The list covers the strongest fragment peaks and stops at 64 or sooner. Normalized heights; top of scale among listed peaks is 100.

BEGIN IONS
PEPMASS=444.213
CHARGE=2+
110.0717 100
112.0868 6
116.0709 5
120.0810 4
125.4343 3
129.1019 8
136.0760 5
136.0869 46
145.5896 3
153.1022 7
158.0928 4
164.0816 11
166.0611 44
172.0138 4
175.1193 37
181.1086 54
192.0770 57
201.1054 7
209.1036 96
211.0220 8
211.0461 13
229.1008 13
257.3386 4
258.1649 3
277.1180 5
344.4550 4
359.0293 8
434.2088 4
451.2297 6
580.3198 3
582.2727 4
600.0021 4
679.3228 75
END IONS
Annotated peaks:
imm(H): 110.0717
imm(R-17): 112.0868
imm(F): 120.0810
y1-17: 158.0928
y1: 175.1193
a2: 181.1086
PM-28 internal: 201.1054
b2: 209.1036
PM internal: 229.1008
FE internal: 277.1180
y3-17: 434.2088
y3: 451.2297
y4: 582.2727
y5: 679.3228
Ranking: {"AHPMFER": "very strong, 98%"}
PTMs: none; Chemical formula: C39H58N12O10S; Share of listed intensity explained: 63%; Bonds covered: 4 of 6; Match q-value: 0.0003; Protein match: Chaperone protein DnaJ (dnaJ, Q0K758); Location: 262-268; Protein's organism: Cupriavidus necator

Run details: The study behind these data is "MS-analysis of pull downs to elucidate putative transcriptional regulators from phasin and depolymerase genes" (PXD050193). Sample source (organism): Cupriavidus necator H16. Recorded for this sample: strain: Re2058/pCB113 (derived from H16); material: promoter pull-down eluate from crude protein extract; medium: mineral salts medium with canola oil and urea; treatment: promoter DNA pull-down. Digestion protease: trypsin. The instrument in this experiment was Q Exactive HF. Charge deconvolution was applied to those fragments whose charge was readable.